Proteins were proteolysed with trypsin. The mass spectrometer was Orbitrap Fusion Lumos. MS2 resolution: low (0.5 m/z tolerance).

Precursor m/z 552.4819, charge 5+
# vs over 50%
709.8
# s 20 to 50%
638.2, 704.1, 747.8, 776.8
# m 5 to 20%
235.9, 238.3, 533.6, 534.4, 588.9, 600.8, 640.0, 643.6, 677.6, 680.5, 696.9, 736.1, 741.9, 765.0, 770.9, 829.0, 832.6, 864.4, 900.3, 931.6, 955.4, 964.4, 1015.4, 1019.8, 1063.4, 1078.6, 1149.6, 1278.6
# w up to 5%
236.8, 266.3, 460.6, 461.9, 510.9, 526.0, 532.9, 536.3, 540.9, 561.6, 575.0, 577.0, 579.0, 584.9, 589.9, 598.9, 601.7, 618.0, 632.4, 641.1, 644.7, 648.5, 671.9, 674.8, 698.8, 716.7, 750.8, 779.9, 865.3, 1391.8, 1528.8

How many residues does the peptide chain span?
Residues: 25.

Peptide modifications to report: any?
No.

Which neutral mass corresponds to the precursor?
Computed: 2757.373 Da. Method: (m/z − 1.00728) × 5.

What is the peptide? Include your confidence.
AVDFSNPTQAAKHIEAFVEDKSTPR
Est. probability: 0.99
Also possible: nothing close

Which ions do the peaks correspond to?
- 931.6: y8
- 1078.6: y9
- 1149.6: y10
- 1278.6: y11
- 640.0: y11++
- 1391.8: y12
- 1528.8: y13
- 765.0: y13++
- 829.0: y14++
- 900.3: y16++
- 1063.4: y19++
- 832.6: y7 or b8
- 964.4: y17++ or b18++

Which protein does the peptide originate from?
Angiotensinogen (AGT, A0ABM5FWP4), residues 209 to 233.

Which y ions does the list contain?
y8, y9, y10, y11, y12, y13, y14, y16 and y19.

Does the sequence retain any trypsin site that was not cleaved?
The missed-cleavage count is 2, with no cut after K12 and K21.